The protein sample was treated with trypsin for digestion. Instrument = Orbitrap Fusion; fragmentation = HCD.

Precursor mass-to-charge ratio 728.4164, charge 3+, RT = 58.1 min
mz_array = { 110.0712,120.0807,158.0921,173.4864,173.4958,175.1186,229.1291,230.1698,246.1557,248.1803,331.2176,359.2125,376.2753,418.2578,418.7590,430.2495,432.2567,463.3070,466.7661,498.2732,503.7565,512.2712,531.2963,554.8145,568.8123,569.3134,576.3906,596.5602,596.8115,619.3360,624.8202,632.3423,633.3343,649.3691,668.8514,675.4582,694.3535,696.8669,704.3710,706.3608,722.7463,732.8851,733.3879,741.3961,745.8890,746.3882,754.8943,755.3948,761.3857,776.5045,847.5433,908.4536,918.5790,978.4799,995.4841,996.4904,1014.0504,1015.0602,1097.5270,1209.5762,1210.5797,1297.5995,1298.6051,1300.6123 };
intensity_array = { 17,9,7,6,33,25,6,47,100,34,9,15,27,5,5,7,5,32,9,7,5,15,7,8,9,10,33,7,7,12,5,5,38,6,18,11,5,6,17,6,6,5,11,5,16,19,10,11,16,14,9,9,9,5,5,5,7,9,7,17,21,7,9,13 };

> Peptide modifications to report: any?
Yes (a TMT 6/10/11-plex tag on the N-terminus, carbamidomethylation on C7 and a TMT 6/10/11-plex tag on K16).

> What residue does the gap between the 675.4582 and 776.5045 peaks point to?
Gap 101.0463: threonine (T), residue mass 101.0477.

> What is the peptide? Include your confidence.
(tmt)-SRPVGHC(cam)LEAATVLSK(tmt)
Confidence in the match: 99%

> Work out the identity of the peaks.
intact tag at 230.1698, b9^2 at 633.3343, y3 at 576.3906, y2 at 463.3070, y1 at 376.2753, b12-NH3^2 at 746.3882, b10^2 at 668.8514, immonium H at 110.0712, b11^2 at 704.3710, b12-H2O^2 at 745.8890, b7^2 at 512.2712, y5 at 776.5045, y4 at 675.4582, b12^2+i at 755.3948, b12^2 at 754.8943, b8^2+i at 569.3134, y6 at 847.5433, y7 at 918.5790, b8^2 at 568.8123, precursor-NH3^3 at 722.7463, b7-NH3^2 at 503.7565, b9-NH3^2 at 624.8202, b6^2 at 432.2567

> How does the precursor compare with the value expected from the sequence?
Since the calculated m/z is 728.4172, the error works out to -1.1 ppm.

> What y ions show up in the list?
y1, y2, y3, y4, y5, y6 and y7.

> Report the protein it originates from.
Pyruvate dehydrogenase E1 component subunit beta (PDHB, A0A8D1B2N4), residues 244 to 259.

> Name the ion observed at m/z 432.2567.
The identity of the m/z 432.2567 peak is b6^2: the first 6 residues (SRPVGH), charge 2+.